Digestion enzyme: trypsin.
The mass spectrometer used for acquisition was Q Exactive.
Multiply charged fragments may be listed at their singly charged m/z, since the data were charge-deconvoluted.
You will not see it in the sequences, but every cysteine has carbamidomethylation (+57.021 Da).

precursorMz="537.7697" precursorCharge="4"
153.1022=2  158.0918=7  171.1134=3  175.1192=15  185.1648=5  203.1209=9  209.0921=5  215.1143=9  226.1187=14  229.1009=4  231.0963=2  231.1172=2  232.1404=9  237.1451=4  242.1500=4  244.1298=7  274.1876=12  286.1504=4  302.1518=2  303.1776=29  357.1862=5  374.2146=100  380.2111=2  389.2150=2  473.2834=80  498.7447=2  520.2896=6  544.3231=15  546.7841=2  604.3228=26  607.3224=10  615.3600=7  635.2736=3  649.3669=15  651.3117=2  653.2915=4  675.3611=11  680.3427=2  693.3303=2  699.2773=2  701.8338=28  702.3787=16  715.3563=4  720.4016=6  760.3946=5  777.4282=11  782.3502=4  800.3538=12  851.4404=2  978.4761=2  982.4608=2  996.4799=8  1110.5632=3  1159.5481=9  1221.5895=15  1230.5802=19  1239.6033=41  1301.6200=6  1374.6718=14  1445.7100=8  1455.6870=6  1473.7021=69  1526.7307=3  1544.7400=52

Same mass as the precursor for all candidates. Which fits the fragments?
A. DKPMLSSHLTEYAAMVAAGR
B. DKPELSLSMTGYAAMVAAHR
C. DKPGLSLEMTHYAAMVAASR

A: DKPMLSSHLTEYAAMVAAGR.

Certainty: very strong, 99%
Identified fragments: 158.0918 -> y(1)-17, 171.1134 -> internal VA, 175.1192 -> y(1), 203.1209 -> internal MV-28, 215.1143 -> y(2)-17, 226.1187 -> b(2)-18, 229.1009 -> internal PM, 231.0963 -> internal TE, 231.1172 -> internal MV, 232.1404 -> y(2), 237.1451 -> y(5)(2+), 242.1500 -> internal VAA, 244.1298 -> b(2), 286.1504 -> y(3)-17, 302.1518 -> internal AMV, 303.1776 -> y(3), 357.1862 -> y(4)-17, 374.2146 -> y(4), 473.2834 -> y(5), 546.7841 -> b(10)-18(2+), 604.3228 -> y(6), 675.3611 -> y(7), 693.3303 -> b(12)-17(2+), 701.8338 -> b(12)(2+), 978.4761 -> b(19)-18(2+), 1110.5632 -> b(10), 1221.5895 -> b(11)-18, 1239.6033 -> b(11), 1445.7100 -> a(13), 1455.6870 -> b(13)-18, 1473.7021 -> b(13), 1526.7307 -> b(14)-18, 1544.7400 -> b(14)